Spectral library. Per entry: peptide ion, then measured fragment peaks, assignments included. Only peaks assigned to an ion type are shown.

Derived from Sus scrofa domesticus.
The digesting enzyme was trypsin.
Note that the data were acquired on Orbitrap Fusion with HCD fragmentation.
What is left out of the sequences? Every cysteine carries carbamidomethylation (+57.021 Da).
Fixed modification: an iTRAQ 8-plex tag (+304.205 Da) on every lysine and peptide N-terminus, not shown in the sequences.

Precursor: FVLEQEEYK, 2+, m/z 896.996
136.076 8 immonium Y
240.098 5 internal EQ-H2O
258.108 4 internal EQ
369.141 5 internal EQE-H2O
371.191 3 internal LEQ
387.152 4 internal EQE
424.281 23 a1
451.317 31 y1
452.275 100 b1
523.350 15 a2
551.345 58 b2
614.377 19 y2
636.432 5 a3
664.429 29 b3
725.411 3 y3-H2O
743.420 10 y3
765.479 5 a4
793.473 26 b4
872.463 8 y4
921.532 13 b5
983.494 5 y5-NH3
1000.519 6 y5
1050.570 11 b6
1111.554 3 y6-H2O
1129.561 7 y6
1179.615 13 b7
1242.646 10 y7
1341.711 8 y8
Reliability: 99%